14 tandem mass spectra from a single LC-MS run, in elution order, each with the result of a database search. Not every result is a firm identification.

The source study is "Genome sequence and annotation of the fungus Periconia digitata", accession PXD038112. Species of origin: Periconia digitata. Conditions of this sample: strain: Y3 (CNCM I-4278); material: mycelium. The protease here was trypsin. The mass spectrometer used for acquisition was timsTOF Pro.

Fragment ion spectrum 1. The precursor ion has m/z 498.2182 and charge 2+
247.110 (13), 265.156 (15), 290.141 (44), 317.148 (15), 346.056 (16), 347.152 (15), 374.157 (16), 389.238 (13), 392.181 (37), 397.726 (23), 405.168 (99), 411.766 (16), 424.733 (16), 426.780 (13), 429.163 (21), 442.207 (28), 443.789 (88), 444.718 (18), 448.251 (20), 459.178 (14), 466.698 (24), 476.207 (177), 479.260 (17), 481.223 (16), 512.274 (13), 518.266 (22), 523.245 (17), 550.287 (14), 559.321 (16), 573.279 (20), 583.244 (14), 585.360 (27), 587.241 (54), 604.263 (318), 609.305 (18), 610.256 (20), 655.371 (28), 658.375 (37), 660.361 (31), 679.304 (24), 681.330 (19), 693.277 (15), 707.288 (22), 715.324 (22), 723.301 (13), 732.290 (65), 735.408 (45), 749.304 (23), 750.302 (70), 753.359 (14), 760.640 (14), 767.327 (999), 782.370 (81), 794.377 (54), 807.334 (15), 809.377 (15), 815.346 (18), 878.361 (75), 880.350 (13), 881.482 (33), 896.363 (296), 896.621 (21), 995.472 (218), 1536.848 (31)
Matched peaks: [(290.141, "y2+"), (392.181, "b3+"), (405.168, "y3+"), (459.178, "y4-NH3+"), (476.207, "y4+"), (587.241, "y5-NH3+"), (604.263, "y5+"), (749.304, "y6-H2O+"), (750.302, "y6-NH3+"), (767.327, "y6+"), (878.361, "y7-H2O+"), (896.363, "y7+")]
Sequence: VEYQADDR (very strong)
Cleavages seen: 6 of 7
Protein match: alpha-glucosidase (PDIGIT_LOCUS1610, A0A9W4U4C5)
Position in protein: 164-171
Precursor neutral mass: 994.422 Da
Order taken from the database: D7-R8

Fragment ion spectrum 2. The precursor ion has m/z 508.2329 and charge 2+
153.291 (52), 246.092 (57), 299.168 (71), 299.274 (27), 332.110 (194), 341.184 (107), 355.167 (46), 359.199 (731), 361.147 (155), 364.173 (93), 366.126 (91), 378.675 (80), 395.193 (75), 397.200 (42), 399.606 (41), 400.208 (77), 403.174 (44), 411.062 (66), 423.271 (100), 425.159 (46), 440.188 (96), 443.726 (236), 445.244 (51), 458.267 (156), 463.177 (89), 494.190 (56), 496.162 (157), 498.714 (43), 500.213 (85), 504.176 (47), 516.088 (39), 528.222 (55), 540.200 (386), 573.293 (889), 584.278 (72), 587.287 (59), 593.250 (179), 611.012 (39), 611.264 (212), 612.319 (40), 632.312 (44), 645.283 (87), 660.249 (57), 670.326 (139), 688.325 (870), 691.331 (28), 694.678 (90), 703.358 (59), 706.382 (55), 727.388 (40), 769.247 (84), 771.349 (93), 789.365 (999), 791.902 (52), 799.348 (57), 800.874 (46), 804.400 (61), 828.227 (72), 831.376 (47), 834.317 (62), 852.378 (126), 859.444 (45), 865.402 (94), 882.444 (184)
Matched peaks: [(359.199, "y3+"), (425.159, "b4-H2O+"), (458.267, "y4+"), (528.222, "PTDDV internal"), (573.293, "y5+"), (688.325, "y6+"), (771.349, "y7-H2O+"), (789.365, "y7+")]
Sequence: EPTDDVPSR (very strong)
Cleavages seen: 5 of 8
Protein match: TFIID subunit TAF5 NTD2 domain-containing protein (PDIGIT_LOCUS11661, A0A9W4UPC7)
Position in protein: 449-457
Precursor neutral mass: 1014.451 Da
Order taken from the database: E1-P2, P7-R9

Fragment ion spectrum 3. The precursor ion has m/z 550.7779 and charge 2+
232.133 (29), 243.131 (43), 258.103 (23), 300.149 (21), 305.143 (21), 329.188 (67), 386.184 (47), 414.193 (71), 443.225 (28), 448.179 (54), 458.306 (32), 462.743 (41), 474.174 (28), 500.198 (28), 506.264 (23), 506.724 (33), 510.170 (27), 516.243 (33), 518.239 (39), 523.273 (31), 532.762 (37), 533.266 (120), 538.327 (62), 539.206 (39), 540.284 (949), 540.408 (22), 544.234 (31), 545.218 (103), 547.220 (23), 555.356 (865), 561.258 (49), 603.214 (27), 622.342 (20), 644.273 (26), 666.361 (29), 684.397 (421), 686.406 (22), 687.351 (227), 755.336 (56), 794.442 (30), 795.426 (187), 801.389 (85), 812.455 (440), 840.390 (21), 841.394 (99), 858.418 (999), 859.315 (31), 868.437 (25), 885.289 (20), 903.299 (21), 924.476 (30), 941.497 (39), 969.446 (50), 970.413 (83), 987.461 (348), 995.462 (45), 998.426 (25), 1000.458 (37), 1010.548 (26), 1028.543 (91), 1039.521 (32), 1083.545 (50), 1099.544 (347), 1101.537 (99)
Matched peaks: [(232.133, "y2+"), (243.131, "b2+"), (300.149, "b3+"), (329.188, "y3+"), (414.193, "b4+"), (443.225, "y4+"), (448.179, "EGNF internal"), (533.266, "a5+"), (540.284, "y5+"), (544.234, "b5-NH3+"), (561.258, "b5+"), (687.351, "y6+"), (755.336, "b7-NH3+"), (801.389, "y7+"), (841.394, "y8-NH3+"), (858.418, "y8+"), (969.446, "y9-H2O+"), (970.413, "y9-NH3+"), (987.461, "y9+")]
Sequence: IEGNFPNPGR (very strong)
Cleavages seen: 8 of 9
Protein match: Non-heme halogenase (PDIGIT_LOCUS13718, A0A9W4UPH7)
Position in protein: 146-155
Precursor neutral mass: 1099.541 Da
Order taken from the database: G9-R10
Probably mixed in: ASEQEPLLGR (2+), giving y4+ 458.306, y5+ 555.356, y6+ 684.397, y7+ 812.455, y8+ 941.497

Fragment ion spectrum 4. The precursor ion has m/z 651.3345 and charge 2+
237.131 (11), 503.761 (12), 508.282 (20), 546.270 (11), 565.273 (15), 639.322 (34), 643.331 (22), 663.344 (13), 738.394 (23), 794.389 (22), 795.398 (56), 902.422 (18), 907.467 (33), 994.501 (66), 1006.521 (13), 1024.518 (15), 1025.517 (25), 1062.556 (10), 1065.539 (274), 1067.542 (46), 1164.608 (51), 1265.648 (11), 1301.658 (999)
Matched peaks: [(237.131, "b2+"), (503.761, "b10-H2O++"), (508.282, "b5+"), (546.270, "y5-H2O+"), (639.322, "b6+"), (663.344, "y6+"), (738.394, "b7+"), (794.389, "y7+"), (907.467, "y8+"), (994.501, "y9+"), (1006.521, "b10-H2O+"), (1024.518, "b10+"), (1065.539, "y10+"), (1164.608, "y11+"), (1301.658, "prec+")]
Sequence: HVASLMVGQTMK (very strong)
Cleavages seen: 8 of 11
Protein match: NADH-cytochrome b5 reductase (PDIGIT_LOCUS14039, A0A9W4US58)
Position in protein: 142-153
Precursor neutral mass: 1300.654 Da
Order taken from the database: G8-T10, M11-K12

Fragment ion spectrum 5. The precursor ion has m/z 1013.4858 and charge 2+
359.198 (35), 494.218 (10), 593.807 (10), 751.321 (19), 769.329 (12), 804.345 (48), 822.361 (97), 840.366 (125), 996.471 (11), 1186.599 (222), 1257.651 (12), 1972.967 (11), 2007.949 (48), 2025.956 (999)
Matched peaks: [(359.198, "y3+"), (494.218, "b5+"), (593.807, "y12++"), (751.321, "b8-H2O+"), (769.329, "b8+"), (822.361, "b9-H2O+"), (840.366, "b9+"), (1186.599, "y12+"), (1257.651, "y13+"), (2025.956, "prec+")]
Sequence: TGTFSSSTAPPTSSSATVPSR (weak)
Precursor neutral mass: 2024.957 Da

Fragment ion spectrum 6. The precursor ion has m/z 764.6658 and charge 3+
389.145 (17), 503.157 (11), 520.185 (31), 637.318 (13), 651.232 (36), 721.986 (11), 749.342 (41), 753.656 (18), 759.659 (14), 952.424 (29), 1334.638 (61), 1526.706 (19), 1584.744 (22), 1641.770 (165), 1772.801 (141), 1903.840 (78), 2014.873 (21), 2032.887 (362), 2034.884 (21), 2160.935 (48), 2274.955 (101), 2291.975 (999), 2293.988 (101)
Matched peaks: [(389.145, "b3+"), (503.157, "b4-NH3+"), (520.185, "b4+"), (637.318, "y5+"), (651.232, "b5+"), (952.424, "y17++"), (1334.638, "y12+"), (1584.744, "y14+"), (1641.770, "y15+"), (1772.801, "y16+"), (1903.840, "y17+"), (2014.873, "y18-H2O+"), (2032.887, "y18+"), (2160.935, "y19+"), (2291.975, "prec+")]
Sequence: MQEMMGSYGPNTAEKPTYEK (strong)
Cleavages seen: 8 of 19
Protein match: Rho GDP-dissociation inhibitor (PDIGIT_LOCUS1896, A0A9W4U5P2)
Position in protein: 164-183
Precursor neutral mass: 2290.976 Da
Order taken from the database: S7-Y8, G9-K15, P16-K20

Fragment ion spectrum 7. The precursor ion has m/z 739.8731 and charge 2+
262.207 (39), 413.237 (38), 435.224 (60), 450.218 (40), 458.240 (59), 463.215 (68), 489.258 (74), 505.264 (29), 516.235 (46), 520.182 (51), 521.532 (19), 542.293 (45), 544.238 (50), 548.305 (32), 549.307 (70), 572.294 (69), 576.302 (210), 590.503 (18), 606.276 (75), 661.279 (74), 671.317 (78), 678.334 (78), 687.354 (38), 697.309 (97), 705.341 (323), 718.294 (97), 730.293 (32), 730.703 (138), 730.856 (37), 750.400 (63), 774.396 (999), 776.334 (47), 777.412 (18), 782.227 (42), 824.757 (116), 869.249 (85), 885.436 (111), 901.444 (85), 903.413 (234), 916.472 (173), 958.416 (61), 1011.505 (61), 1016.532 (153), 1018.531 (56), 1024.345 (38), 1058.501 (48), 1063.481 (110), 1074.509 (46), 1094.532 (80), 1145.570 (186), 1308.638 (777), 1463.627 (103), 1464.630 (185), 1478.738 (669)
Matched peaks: [(435.224, "a4+"), (463.215, "b4+"), (489.258, "y5+"), (548.305, "a5+"), (572.294, "y6-H2O+"), (576.302, "b5+"), (705.341, "b6+"), (730.856, "prec-H2O++"), (774.396, "y8+"), (885.436, "y9-H2O+"), (1016.532, "y10+"), (1145.570, "y11+"), (1308.638, "y12+"), (1478.738, "prec+")]
Sequence: VAYELEPSTTGSPK (strong)
Cleavages seen: 6 of 13
Protein match: Peptidyl-prolyl cis-trans isomerase (PDIGIT_LOCUS6873, A0A9W4UEE6)
Position in protein: 86-99
Precursor neutral mass: 1477.732 Da
Order taken from the database: V1-A2, P7-T9, T10-K14

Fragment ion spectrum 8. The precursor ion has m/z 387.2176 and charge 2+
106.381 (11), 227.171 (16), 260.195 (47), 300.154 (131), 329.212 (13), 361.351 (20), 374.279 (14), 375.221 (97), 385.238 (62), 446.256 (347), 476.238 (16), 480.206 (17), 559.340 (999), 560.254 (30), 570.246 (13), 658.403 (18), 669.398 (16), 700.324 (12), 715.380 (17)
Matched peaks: [(260.195, "y2+"), (300.154, "LAD internal"), (375.221, "y3+"), (446.256, "y4+"), (559.340, "y5+"), (658.403, "y6+")]
Sequence: DVLADIK (very strong)
Cleavages seen: 5 of 6
Protein match: Coronin (PDIGIT_LOCUS10361, A0A9W4XX81)
Position in protein: 550-556
Precursor neutral mass: 772.421 Da
Order taken from the database: I6-K7

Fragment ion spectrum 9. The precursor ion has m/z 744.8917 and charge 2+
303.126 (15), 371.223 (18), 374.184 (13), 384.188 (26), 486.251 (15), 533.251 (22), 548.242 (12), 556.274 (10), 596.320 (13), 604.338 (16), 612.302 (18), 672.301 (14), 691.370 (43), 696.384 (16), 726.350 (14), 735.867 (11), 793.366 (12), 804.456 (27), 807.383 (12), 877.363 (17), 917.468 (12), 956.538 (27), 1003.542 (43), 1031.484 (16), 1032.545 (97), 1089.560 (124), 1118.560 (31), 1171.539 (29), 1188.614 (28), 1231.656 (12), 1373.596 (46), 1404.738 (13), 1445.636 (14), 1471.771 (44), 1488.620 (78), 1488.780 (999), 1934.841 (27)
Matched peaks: [(371.223, "b3+"), (486.251, "b4+"), (533.251, "y5+"), (696.384, "b6+"), (956.538, "b8+"), (1003.542, "y9+"), (1118.560, "y10+"), (1231.656, "y11+"), (1488.780, "prec+")]
Sequence: KEIDPIFIPSSDK (strong)
Cleavages seen: 5 of 12
Protein match: Uncharacterized protein (PDIGIT_LOCUS3505, A0A9W4UA39)
Position in protein: 287-299
Precursor neutral mass: 1487.769 Da
Order taken from the database: K1-E2, P5-I6, F7-I8, P9-K13
Probably mixed in: SGGTVGPMLSSATGIR (2+), giving b4+ 303.126, y6+ 604.338, y7+ 691.370, y10+ 1032.545, y11+ 1089.560

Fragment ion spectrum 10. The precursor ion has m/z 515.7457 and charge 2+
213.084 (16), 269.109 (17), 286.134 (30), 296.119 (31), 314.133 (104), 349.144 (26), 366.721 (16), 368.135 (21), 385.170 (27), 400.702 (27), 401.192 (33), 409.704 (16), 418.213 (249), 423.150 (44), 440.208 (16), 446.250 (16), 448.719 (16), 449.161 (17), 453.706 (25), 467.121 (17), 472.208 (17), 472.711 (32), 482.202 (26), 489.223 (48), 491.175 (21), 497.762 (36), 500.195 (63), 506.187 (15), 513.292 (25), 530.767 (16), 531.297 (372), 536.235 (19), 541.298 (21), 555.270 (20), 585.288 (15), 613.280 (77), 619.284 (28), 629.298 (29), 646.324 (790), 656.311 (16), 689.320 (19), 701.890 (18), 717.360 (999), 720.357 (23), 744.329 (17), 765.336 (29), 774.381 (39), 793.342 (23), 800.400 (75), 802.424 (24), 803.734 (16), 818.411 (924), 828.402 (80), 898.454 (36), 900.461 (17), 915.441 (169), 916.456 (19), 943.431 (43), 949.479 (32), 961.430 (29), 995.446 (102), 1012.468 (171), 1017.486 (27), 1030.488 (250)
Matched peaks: [(213.084, "b2+"), (286.134, "a3+"), (296.119, "b3-H2O+"), (314.133, "b3+"), (385.170, "b4+"), (400.702, "y7-H2O++"), (401.192, "y3-NH3+"), (409.704, "y7++"), (418.213, "y3+"), (500.195, "b5+"), (531.297, "y4+"), (555.270, "PTADLG internal"), (613.280, "b6+"), (629.298, "y5-NH3+"), (646.324, "y5+"), (717.360, "y6+"), (800.400, "y7-H2O+"), (818.411, "y7+"), (898.454, "y8-NH3+"), (915.441, "y8+"), (1030.488, "prec+")]
Sequence: DPTADLGWR (very strong)
Cleavages seen: 6 of 8
Protein match: Pro-apoptotic serine protease NMA111 (PDIGIT_LOCUS8380, A0A9W4XNU8)
Position in protein: 1052-1060
Precursor neutral mass: 1029.477 Da
Order taken from the database: G7-R9

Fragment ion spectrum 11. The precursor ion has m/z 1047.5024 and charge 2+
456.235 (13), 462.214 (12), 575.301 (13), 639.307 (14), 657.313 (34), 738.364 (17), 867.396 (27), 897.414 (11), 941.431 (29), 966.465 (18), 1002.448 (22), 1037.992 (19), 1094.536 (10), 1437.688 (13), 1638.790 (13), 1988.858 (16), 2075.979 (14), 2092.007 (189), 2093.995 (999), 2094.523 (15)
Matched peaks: [(462.214, "y4+"), (575.301, "y5+"), (639.307, "b7-H2O+"), (657.313, "b7+"), (738.364, "y6+"), (867.396, "y7+"), (941.431, "y17++"), (966.465, "y8+"), (1094.536, "y9+"), (1437.688, "y12+"), (1638.790, "y15+"), (2093.995, "prec+")]
Sequence: VIDQGGSPM(+15.99)VQVEYLGEEK (strong)
Cleavages seen: 9 of 18
Protein match: non-chaperonin molecular chaperone ATPase (PDIGIT_LOCUS2044, A0A9W4U319)
Position in protein: 97-115
Precursor neutral mass: 2092.990 Da
Order taken from the database: V1-I2, D3-Q4, G5-S7, P8-V10, G16-K19

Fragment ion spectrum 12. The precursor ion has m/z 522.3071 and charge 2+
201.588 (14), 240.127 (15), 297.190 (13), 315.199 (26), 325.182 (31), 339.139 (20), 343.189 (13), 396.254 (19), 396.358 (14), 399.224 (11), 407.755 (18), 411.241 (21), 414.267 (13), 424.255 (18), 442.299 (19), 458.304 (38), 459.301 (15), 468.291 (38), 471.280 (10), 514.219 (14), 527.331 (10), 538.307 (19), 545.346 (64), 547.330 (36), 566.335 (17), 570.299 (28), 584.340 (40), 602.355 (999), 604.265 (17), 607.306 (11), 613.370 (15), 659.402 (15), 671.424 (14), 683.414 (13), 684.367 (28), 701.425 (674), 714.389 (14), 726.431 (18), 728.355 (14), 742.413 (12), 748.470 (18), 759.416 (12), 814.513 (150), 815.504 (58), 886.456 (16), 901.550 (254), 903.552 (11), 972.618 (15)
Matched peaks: [(315.199, "a4+"), (325.182, "b4-H2O+"), (343.189, "b4+"), (407.755, "y8++"), (424.255, "b5-H2O+"), (458.304, "y4+"), (527.331, "y5-H2O+"), (545.346, "y5+"), (584.340, "y6-H2O+"), (602.355, "y6+"), (683.414, "y7-H2O+"), (701.425, "y7+"), (814.513, "y8+"), (901.550, "y9+")]
Sequence: AASLVGSILGR (very strong)
Cleavages seen: 6 of 10
Protein match: VOC domain-containing protein (PDIGIT_LOCUS11991, A0A9W4XSB8)
Position in protein: 509-519
Precursor neutral mass: 1042.600 Da
Order taken from the database: I8-R11

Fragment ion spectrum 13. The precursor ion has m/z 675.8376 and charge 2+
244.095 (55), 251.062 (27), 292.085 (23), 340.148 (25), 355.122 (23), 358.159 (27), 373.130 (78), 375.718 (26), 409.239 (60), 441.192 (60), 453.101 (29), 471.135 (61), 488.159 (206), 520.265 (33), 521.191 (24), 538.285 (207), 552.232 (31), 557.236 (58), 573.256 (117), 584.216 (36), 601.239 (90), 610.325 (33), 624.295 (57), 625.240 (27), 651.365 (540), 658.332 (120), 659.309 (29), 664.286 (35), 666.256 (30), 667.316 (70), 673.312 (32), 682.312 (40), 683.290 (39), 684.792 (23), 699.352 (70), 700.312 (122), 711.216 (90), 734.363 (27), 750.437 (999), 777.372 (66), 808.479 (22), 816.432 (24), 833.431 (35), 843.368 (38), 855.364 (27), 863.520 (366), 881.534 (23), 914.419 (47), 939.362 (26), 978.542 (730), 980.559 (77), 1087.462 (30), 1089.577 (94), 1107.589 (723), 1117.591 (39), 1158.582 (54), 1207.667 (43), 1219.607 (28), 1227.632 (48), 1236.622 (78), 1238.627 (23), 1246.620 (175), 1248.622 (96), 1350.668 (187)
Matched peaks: [(244.095, "b2+"), (340.148, "EDI-H2O internal"), (355.122, "b3-H2O+"), (358.159, "EDI internal"), (373.130, "b3+"), (375.718, "y6++"), (409.239, "y3+"), (471.135, "b4-NH3+"), (488.159, "b4+"), (520.265, "y4-H2O+"), (538.285, "y4+"), (584.216, "b5-NH3+"), (601.239, "b5+"), (651.365, "y5+"), (667.316, "prec-NH3++"), (682.312, "b6-H2O+"), (683.290, "b6-NH3+"), (700.312, "b6+"), (750.437, "y6+"), (863.520, "y7+"), (978.542, "y8+"), (1089.577, "y9-H2O+"), (1107.589, "y9+"), (1219.607, "y10-NH3+"), (1236.622, "y10+"), (1350.668, "prec+")]
Sequence: NEEDIVLEYVK (very strong)
Cleavages seen: 8 of 10
Protein match: Glycosyltransferase family 28 N-terminal domain-containing protein (PDIGIT_LOCUS12945, A0A9W4UP68)
Position in protein: 1336-1346
Precursor neutral mass: 1349.661 Da
Order taken from the database: Y9-K11

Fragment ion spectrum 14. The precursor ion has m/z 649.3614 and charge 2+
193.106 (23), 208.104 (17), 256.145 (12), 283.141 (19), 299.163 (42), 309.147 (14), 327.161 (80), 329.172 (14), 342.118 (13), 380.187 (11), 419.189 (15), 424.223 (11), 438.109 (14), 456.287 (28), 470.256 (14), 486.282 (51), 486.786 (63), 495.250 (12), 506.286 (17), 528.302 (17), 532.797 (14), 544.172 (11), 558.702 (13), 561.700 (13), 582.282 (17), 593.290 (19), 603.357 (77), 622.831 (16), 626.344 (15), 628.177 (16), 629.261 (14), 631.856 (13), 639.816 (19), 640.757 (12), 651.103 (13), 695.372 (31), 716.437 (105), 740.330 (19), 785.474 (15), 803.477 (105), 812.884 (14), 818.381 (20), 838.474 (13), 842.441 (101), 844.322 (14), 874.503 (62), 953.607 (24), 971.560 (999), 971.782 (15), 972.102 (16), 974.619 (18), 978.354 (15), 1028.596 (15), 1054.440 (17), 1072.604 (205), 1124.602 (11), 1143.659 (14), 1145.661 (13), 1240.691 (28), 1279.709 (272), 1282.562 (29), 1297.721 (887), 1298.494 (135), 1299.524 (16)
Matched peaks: [(208.104, "b3-H2O+"), (309.147, "b4-H2O+"), (327.161, "b4+"), (424.223, "b5+"), (456.287, "y4+"), (486.282, "y9++"), (495.250, "b6+"), (528.302, "y10-NH3++"), (582.282, "b7+"), (603.357, "y5+"), (695.372, "b8+"), (716.437, "y6+"), (803.477, "y7+"), (842.441, "b9+"), (874.503, "y8+"), (971.560, "y9+"), (1072.604, "y10+"), (1143.659, "y11+"), (1240.691, "y12+"), (1297.721, "prec+")]
Sequence: GPATPASLFPALR (very strong)
Cleavages seen: 9 of 12
Protein match: Dihydroxyacetone kinase (PDIGIT_LOCUS14525, A0A9W4XR92)
Position in protein: 382-394
Precursor neutral mass: 1296.708 Da
Order taken from the database: P10-R13